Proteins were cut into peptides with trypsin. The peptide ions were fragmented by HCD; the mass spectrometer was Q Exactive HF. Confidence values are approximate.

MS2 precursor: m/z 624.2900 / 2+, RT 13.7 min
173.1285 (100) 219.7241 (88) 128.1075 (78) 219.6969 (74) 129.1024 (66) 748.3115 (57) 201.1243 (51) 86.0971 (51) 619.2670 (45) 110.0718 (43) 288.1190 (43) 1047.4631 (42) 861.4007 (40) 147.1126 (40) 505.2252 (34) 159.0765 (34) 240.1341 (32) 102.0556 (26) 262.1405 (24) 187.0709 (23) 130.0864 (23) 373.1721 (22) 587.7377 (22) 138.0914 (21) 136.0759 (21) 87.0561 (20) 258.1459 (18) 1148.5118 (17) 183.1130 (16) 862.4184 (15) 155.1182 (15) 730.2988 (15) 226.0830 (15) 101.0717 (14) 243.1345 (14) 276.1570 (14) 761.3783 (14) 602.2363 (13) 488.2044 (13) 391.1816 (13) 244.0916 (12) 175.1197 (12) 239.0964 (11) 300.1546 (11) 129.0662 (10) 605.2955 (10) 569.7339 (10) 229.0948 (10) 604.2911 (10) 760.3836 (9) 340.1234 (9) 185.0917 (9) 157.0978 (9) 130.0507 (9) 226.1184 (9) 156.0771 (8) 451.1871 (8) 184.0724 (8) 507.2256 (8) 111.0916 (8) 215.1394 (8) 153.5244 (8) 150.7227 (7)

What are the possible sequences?
VTGEIENNEDK
Confidence in the match: almost certain, 99%

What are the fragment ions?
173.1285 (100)[a2+] 219.7241 (88)[none] 128.1075 (78)[none] 219.6969 (74)[none] 129.1024 (66)[y1-H2O+] 748.3115 (57)[y6+] 201.1243 (51)[b2+] 86.0971 (51)[immonium L/I] 619.2670 (45)[y5+] 110.0718 (43)[none] 288.1190 (43)[int TGE] 1047.4631 (42)[y9+] 861.4007 (40)[y7+] 147.1126 (40)[y1+] 505.2252 (34)[y4+] 159.0765 (34)[int TG] 240.1341 (32)[b3-H2O+] 102.0556 (26)[immonium E] 262.1405 (24)[y2+] 187.0709 (23)[int GE] 130.0864 (23)[y1-NH3+] 373.1721 (22)[y3-H2O+] 587.7377 (22)[none] 138.0914 (21)[none] 136.0759 (21)[none] 87.0561 (20)[immonium N] 258.1459 (18)[b3+] 1148.5118 (17)[y10+] 183.1130 (16)[b2-H2O+] 862.4184 (15)[none] 155.1182 (15)[none] 730.2988 (15)[y6-H2O+] 226.0830 (15)[int EN-H2O] 101.0717 (14)[none] 243.1345 (14)[int EI] 276.1570 (14)[none] 761.3783 (14)[none] 602.2363 (13)[y5-NH3+] 488.2044 (13)[y4-NH3+] 391.1816 (13)[y3+] 244.0916 (12)[int EN] 175.1197 (12)[none] 239.0964 (11)[none] 300.1546 (11)[int GEI] 129.0662 (10)[none] 605.2955 (10)[none] 569.7339 (10)[none] 229.0948 (10)[int NN] 604.2911 (10)[none] 760.3836 (9)[none] 340.1234 (9)[none] 185.0917 (9)[none] 157.0978 (9)[none] 130.0507 (9)[none] 226.1184 (9)[none] 156.0771 (8)[none] 451.1871 (8)[none] 184.0724 (8)[none] 507.2256 (8)[none] 111.0916 (8)[none] 215.1394 (8)[int EI-CO] 153.5244 (8)[none] 150.7227 (7)[none]

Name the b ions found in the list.
b2 and b3.

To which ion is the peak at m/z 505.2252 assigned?
You are looking at y4+ at m/z 505.2252, which corresponds to the last 4 residues (NEDK), charge 1+.

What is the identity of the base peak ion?
The signal at m/z 173.1285 is annotated a2+: the first 2 residues (VT), charge 1+, minus CO.